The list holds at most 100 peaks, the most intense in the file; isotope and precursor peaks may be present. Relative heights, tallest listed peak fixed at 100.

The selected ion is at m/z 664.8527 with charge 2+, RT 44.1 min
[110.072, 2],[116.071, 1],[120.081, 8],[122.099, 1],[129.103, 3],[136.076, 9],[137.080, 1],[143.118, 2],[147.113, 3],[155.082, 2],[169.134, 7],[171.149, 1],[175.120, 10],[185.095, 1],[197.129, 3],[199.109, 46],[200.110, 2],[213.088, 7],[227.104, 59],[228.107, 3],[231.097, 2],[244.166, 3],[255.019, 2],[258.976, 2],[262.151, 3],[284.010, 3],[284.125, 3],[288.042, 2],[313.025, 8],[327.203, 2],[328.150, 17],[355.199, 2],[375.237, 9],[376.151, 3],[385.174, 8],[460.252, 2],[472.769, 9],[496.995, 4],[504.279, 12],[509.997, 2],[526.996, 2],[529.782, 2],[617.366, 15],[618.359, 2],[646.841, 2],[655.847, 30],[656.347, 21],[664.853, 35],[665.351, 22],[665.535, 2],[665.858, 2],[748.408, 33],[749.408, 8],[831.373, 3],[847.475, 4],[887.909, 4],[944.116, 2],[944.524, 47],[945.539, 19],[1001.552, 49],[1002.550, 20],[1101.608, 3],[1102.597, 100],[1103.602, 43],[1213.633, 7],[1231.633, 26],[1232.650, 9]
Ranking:
  PETGPVMLQ[Deamidated]ISR [0.99]
Modified residues: deamidation on Q9; Calculated monoisotopic mass: 1327.6806 Da; Precursor mass error: +7.7 ppm; Source protein: Ubiquitin-associated domain-containing protein 1 (UBAC1, Q9BSL1); Position in protein: 386-397; Organism: Homo sapiens; Residues whose order the peaks leave open: none
Peak labels:
* 155.082 = internal GP
* 169.134 = internal PV-CO
* 175.120 = y1+
* 197.129 = internal PV
* 199.109 = a2+
* 200.110 = a2+ isotope
* 213.088 = internal ET-H2O
* 227.104 = b2+
* 228.107 = b2+ isotope
* 231.097 = internal ET
* 262.151 = y2+
* 328.150 = b3+
* 355.199 = internal TGPV
* 375.237 = y3+
* 385.174 = b4+
* 472.769 = y8++
* 504.279 = y4+
* 617.366 = y5+
* 655.847 = p-H2O++
* 656.347 = p-H2O++ isotope
* 664.853 = p++
* 665.351 = p++ isotope
* 665.858 = p++ 2nd isotope
* 748.408 = y6+
* 749.408 = y6+ isotope
* 847.475 = y7+
* 944.524 = y8+
* 1001.552 = y9+
* 1002.550 = y9+ isotope
* 1102.597 = y10+
* 1103.602 = y10+ isotope
* 1213.633 = y11-H2O+
* 1231.633 = y11+

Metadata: Organism(s): Homo sapiens. How were the ions fragmented? By HCD.